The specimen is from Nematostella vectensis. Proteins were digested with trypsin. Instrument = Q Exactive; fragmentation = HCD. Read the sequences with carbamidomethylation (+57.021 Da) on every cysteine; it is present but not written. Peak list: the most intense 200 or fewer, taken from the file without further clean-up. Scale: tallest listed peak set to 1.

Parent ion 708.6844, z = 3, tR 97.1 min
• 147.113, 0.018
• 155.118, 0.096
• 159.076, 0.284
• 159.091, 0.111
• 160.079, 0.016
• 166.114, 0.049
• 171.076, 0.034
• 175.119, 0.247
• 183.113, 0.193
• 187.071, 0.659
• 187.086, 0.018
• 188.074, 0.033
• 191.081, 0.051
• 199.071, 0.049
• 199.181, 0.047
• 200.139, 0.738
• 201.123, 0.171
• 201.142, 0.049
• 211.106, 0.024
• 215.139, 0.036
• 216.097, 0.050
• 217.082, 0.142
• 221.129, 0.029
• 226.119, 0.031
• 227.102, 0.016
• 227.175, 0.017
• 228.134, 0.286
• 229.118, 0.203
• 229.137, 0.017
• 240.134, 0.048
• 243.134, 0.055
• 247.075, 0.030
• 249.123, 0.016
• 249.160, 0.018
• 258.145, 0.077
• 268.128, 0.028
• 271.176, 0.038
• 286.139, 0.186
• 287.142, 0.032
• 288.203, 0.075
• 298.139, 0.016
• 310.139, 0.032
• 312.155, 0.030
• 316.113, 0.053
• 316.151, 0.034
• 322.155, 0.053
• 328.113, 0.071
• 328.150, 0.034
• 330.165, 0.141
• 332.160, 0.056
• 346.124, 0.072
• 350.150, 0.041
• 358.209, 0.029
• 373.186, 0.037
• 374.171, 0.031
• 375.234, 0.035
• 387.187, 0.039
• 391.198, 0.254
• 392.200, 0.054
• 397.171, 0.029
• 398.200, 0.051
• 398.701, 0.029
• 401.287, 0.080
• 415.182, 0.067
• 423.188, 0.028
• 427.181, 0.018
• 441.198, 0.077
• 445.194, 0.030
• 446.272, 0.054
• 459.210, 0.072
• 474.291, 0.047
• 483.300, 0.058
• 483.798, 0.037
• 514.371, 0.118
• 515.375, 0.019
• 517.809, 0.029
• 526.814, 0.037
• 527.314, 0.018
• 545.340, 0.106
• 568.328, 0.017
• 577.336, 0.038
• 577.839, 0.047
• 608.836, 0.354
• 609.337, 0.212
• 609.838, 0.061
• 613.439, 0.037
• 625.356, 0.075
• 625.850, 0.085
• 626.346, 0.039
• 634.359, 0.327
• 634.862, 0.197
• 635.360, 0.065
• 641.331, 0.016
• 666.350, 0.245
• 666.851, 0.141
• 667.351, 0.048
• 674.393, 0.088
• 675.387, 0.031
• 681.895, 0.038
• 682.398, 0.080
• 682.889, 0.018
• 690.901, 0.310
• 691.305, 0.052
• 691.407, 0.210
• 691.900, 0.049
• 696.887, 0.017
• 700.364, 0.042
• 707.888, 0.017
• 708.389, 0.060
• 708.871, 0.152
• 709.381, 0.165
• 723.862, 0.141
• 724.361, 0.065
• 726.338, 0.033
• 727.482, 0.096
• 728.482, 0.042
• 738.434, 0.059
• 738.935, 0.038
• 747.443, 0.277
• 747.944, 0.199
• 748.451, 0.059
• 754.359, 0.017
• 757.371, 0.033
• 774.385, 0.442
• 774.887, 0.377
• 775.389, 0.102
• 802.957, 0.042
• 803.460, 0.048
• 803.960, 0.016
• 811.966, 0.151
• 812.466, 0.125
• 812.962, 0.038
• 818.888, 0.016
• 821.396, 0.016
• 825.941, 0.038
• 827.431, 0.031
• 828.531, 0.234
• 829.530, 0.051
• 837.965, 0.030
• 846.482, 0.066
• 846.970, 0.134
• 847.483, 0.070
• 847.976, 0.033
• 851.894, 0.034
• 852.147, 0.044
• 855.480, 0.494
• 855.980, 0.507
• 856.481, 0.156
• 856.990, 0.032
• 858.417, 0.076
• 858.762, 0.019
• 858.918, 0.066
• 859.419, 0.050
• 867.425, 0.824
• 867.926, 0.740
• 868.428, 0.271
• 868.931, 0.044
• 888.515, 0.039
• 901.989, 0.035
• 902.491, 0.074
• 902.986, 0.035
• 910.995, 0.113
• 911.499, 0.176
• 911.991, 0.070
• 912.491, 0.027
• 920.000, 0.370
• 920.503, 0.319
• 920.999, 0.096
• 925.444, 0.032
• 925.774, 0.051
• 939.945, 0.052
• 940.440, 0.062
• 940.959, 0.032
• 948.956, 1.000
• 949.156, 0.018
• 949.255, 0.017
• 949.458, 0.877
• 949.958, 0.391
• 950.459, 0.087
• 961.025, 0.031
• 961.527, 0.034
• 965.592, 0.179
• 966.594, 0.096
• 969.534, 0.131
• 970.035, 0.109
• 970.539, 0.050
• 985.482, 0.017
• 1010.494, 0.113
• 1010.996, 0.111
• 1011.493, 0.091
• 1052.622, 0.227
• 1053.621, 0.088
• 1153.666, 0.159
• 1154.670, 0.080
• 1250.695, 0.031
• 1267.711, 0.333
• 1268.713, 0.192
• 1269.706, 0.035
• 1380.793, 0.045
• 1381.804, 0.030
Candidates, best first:
#1 NLYWTDDGRDTIEVASLR | 99%
Mods: none
Molecular formula: C92H142N26O32
Calculated mass: 2123.0283 Da
Intensity explained: 42%
Bonds covered: 12 of 17
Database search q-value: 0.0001
Source protein: EGF-like domain-containing protein (NEMVEDRAFT_v1g61732, A7RIK9)
Residues: 168-185
Measured neutral mass: 2123.031 Da
Stretches of unproven order: N1-L2, G8-D10, T11-E13
Fragment assignments: [(159.091, "immonium W"), (175.119, "y1"), (200.139, "a2"), (201.142, "a2 iso1"), (211.106, "b2-NH3"), (228.134, "b2"), (229.137, "b2 iso1"), (240.134, "VAS-H2O internal"), (258.145, "VAS internal"), (271.176, "y2-NH3"), (288.203, "y2"), (312.155, "DTI-H2O internal"), (330.165, "DTI internal"), (358.209, "y3-NH3"), (373.186, "b3-H2O"), (374.171, "b3-NH3"), (375.234, "y3"), (387.187, "EVAS internal"), (391.198, "b3"), (392.200, "b3 iso1"), (446.272, "y4"), (459.210, "DTIE internal"), (545.340, "y5"), (608.836, "y11 2+"), (609.337, "y11 2+ iso1"), (609.838, "y11 2+ iso2"), (666.350, "y12 2+"), (666.851, "y12 2+ iso1"), (667.351, "y12 2+ iso2"), (723.862, "y13 2+"), (724.361, "y13 2+ iso1"), (774.385, "y14 2+"), (774.887, "y14 2+ iso1"), (775.389, "y14 2+ iso2"), (858.417, "y15-H2O 2+"), (858.918, "y15-H2O 2+ iso1"), (859.419, "y15-H2O 2+ iso2"), (867.425, "y15 2+"), (867.926, "y15 2+ iso1"), (868.428, "y15 2+ iso2"), (868.931, "y15 2+ iso3"), (888.515, "y8"), (939.945, "y16-H2O 2+"), (940.440, "y16-H2O 2+ iso1"), (948.956, "y16 2+"), (949.458, "y16 2+ iso1"), (949.958, "y16 2+ iso2"), (950.459, "y16 2+ iso3")]
Probably mixed in: GEVESELINTSHTNVLLLR [z=3] - b2 187.071, b3 286.139, y3 401.287, b4 415.182, y4 514.371, y5 613.439, y6 727.482, y7 828.531, y8 965.592, y9 1052.622, y10 1153.666, y11 1267.711, y12 1380.793